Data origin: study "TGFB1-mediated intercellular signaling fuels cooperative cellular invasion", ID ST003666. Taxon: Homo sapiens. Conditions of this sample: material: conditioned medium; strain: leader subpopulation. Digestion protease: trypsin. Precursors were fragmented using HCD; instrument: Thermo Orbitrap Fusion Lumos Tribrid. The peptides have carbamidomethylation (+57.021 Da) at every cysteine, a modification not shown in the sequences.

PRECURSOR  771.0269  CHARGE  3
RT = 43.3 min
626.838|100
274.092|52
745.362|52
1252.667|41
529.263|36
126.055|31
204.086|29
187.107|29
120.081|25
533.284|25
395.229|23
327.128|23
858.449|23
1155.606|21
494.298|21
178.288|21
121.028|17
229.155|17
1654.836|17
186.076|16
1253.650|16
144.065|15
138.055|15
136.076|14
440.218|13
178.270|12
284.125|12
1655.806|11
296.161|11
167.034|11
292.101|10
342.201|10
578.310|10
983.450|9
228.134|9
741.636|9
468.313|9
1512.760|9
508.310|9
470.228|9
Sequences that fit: unknown